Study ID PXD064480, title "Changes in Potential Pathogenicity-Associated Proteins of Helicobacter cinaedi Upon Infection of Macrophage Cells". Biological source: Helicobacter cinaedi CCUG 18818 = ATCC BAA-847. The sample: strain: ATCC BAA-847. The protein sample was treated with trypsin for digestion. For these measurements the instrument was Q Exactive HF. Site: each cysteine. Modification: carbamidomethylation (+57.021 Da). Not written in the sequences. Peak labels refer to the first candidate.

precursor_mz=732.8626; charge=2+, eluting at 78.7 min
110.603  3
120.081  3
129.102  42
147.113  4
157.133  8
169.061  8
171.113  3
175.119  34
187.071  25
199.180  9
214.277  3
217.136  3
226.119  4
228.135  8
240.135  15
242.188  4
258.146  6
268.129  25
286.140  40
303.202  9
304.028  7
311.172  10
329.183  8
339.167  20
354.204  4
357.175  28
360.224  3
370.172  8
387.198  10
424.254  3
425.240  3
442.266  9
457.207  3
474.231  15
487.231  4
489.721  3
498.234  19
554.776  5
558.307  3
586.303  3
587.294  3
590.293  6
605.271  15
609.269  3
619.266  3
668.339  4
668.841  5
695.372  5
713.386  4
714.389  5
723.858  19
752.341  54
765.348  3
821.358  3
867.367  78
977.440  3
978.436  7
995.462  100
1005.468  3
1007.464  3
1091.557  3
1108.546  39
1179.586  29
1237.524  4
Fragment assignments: 175.119 (y1), 387.198 (y3), 474.231 (y4), 605.271 (y5), 752.341 (y6), 867.367 (y7), 995.462 (y8), 498.234 (y8++), 1108.546 (y9), 554.776 (y9++), 1179.586 (y10), 590.293 (y10++), 668.339 (y12++), 187.071 (b2), 286.140 (b3), 357.175 (b4), 713.386 (b7), 370.172 (y3-NH3), 457.207 (y4-NH3), 978.436 (y8-NH3), 489.721 (y8-NH3++), 169.061 (b2-H2O), 268.129 (b3-H2O), 339.167 (b4-H2O), 695.372 (b7-H2O), 258.146 (a3), 329.183 (a4), 723.858 (precursor-H2O++), 171.113 (int(VA)), 228.135 (int(GVA)), 242.188 (int(IK)), 120.081 (imm(F)), 668.841 (y12++ 13C)
Possible identities:
1. EGVAIKDFMSPDR, probability 0.99
PTMs: none
Elemental formula: C63H101N17O21S
Calculated mass: 1463.7079 Da
Mass error: +1.9 ppm
Matched intensity: 78%
Backbone bonds with an ion: 11 of 12
Order not fixed by the main ion series: P11-D12